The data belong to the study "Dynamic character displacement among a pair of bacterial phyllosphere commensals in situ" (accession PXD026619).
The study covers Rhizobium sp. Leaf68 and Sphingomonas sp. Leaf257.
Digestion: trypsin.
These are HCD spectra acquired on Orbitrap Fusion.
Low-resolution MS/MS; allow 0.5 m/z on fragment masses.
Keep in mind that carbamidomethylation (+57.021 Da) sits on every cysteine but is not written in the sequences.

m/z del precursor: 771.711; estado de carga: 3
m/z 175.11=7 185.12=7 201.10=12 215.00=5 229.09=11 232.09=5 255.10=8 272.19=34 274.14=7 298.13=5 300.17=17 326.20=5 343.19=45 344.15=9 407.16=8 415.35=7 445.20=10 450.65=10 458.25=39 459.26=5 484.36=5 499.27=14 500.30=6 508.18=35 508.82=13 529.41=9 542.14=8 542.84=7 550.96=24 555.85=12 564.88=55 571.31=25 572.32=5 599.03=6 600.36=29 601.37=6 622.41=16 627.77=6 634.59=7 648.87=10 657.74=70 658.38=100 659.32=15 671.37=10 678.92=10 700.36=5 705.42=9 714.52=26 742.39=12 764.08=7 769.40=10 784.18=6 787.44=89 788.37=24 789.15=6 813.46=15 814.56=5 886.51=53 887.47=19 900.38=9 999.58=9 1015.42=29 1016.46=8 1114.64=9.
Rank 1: ACGRPEAASDLADLVESLDAPR
ID confidence: near certain
Modified residues: only the fixed ones; Chemical formula: C95H157N29O36S; Share of listed intensity explained: 78%; Backbone bonds with an ion: 19 of 21; Precursor neutral mass: 2312.111 Da
Fragment matches:
| m/z | ion |
|---|---|
| 175.11 | y1 |
| 232.09 | b2 |
| 255.10 | y2-NH3 |
| 272.19 | y2 |
| 326.20 | y3-NH3 |
| 343.19 | y3 |
| 407.16 | b8^2 |
| 445.20 | b4 |
| 450.65 | b9^2 |
| 458.25 | y4 |
| 459.26 | y4 isotope |
| 508.18 | b10^2 |
| 542.14 | b5 |
| 555.85 | b11-H2O^2 |
| 564.88 | b11^2 |
| 571.31 | y5 |
| 572.32 | y5 isotope |
| 600.36 | b12^2 |
| 648.87 | b13-H2O^2 |
| 657.74 | b13^2 |
| 658.38 | y6 |
| 659.32 | y6 isotope |
| 671.37 | b6 |
| 705.42 | b14-H2O^2 |
| 714.52 | b14^2 |
| 742.39 | b7 |
| 764.08 | b15^2 |
| 769.40 | y7-H2O |
| 787.44 | y7 |
| 788.37 | y7 isotope |
| 886.51 | y8 |
| 887.47 | y8 isotope |
| 900.38 | b9 |
| 999.58 | y9 |
| 1015.42 | b10 |
| 1016.46 | b10 isotope |
| 1114.64 | y10 |